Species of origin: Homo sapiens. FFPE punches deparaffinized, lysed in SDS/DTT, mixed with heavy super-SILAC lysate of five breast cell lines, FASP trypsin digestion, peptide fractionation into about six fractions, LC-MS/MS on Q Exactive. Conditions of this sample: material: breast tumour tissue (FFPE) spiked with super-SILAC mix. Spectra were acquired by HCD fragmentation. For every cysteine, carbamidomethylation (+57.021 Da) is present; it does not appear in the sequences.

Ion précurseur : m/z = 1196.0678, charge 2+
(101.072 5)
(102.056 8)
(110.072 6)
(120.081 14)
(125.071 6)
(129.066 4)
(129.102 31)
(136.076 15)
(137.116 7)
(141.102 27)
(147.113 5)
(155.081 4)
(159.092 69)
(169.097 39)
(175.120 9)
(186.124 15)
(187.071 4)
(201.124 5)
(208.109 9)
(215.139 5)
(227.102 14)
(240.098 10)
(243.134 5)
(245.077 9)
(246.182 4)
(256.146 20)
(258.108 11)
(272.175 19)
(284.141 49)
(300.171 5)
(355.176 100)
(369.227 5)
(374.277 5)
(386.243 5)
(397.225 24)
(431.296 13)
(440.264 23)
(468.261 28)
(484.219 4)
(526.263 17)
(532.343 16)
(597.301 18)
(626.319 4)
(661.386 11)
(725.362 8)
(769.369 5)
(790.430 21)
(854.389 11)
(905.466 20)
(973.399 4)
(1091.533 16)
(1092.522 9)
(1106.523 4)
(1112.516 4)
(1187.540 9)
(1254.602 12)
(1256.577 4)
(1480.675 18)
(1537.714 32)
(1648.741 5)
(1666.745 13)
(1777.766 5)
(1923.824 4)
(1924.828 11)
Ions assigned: 147.113 [y1], 246.182 [y2], 374.277 [y3], 431.296 [y4], 532.343 [y5], 661.386 [y6], 790.430 [y7], 905.466 [y8], 1091.533 [y9], 1254.602 [y10], 1480.675 [y12], 1537.714 [y13], 769.369 [y13++], 1666.745 [y14], 169.097 [b2], 355.176 [b3], 468.261 [b4], 597.301 [b5], 725.362 [b6], 854.389 [b7], 129.102 [y1-H2O], 1648.741 [y14-H2O], 1777.766 [y15-NH3], 141.102 [a2], 440.264 [a4], 1187.540 [precursor-NH3++], 155.081 [int. GP], 186.124 [int. GK], 187.071 [int. EG], 215.139 [int. IE-CO], 227.102 [int. PE], 240.098 [int. EQ-H2O], 243.134 [int. IE], 245.077 [int. DE], 256.146 [int. PW-CO], 258.108 [int. EQ], 272.175 [int. WI-CO], 284.141 [int. PW], 300.171 [int. WI], 397.225 [int. PWI], 526.263 [int. PWIE], 101.072 [Q immonium], 102.056 [E immonium], 136.076 [Y immonium], 159.092 [W immonium]
Putative peptide: APWIEQEGPEYWDEETGKVK
Probability: 99%
Formula: C109H155N25O36
Calculated mass: 2390.1067 Da
Mass error: +6.0 ppm
Bond coverage: 17 of 19
Order not shown by the fragments: A1-P2, P9-E10